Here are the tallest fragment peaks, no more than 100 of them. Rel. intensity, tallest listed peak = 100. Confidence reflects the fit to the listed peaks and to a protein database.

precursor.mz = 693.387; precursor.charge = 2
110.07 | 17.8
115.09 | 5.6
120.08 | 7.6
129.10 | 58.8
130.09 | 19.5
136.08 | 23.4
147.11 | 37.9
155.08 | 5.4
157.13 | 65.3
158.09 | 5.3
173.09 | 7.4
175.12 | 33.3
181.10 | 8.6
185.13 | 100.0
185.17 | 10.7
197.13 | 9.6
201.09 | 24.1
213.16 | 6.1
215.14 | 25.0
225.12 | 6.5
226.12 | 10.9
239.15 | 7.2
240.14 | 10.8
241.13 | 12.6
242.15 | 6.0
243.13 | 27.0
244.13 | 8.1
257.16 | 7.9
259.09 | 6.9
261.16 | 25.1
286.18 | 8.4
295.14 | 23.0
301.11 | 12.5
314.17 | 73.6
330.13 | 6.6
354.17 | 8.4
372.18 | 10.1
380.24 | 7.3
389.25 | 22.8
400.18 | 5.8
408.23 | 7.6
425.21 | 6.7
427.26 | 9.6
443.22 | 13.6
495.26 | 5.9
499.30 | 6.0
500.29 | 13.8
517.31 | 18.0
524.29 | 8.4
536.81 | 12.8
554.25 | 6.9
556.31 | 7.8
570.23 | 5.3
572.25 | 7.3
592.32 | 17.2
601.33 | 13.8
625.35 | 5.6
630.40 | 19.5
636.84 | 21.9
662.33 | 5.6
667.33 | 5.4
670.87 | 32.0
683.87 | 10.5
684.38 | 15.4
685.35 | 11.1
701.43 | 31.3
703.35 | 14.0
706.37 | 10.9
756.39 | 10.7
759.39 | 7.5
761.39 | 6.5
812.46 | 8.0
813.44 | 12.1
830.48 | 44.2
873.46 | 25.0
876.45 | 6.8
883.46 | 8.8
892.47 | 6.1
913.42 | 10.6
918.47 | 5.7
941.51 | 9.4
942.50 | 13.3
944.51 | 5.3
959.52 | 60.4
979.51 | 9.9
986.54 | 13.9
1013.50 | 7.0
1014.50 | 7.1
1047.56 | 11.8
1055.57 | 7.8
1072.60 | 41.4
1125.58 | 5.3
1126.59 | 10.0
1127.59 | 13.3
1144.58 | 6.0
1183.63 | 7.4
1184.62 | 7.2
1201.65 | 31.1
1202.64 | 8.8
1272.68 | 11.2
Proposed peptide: IAELEKQLSQAR (90%)
Formula: C59H104N18O20; Calculated monoisotopic mass: 1384.7674 Da; Share of listed intensity explained: 47%; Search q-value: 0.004; Order taken from the database: L8-A11
Labelled peaks: 175.12 = y1 | 830.48 = y7 | 959.52 = y8 | 1072.60 = y9 | 536.81 = y9++ | 1201.65 = y10 | 601.33 = y10++ | 1272.68 = y11 | 636.84 = y11++ | 185.13 = b2 | 314.17 = b3 | 427.26 = b4 | 684.38 = b6 | 812.46 = b7 | 158.09 = y1-NH3 | 556.31 = y5-H2O | 685.35 = y6-NH3 | 813.44 = y7-NH3 | 941.51 = y8-H2O | 942.50 = y8-NH3 | 1055.57 = y9-NH3 | 1183.63 = y10-H2O | 1184.62 = y10-NH3 | 592.32 = y10-H2O++ | 157.13 = a2 | 286.18 = a3 | 173.09 = int(AE-CO) | 201.09 = int(AE) | 215.14 = int(EL-CO) | 243.13 = int(EL) | 257.16 = int(KQ)

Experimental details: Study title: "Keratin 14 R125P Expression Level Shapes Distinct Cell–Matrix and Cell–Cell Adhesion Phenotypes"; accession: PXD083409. The sample under study is from Homo sapiens. Conditions of this sample: material: integrin adhesion complexes from keratinocytes; time: 72 h culture; extract: DTBP-crosslinked integrin adhesion complex isolation, in-gel trypsin digestion. Proteolysis: trypsin. Data were collected on Q Exactive HF.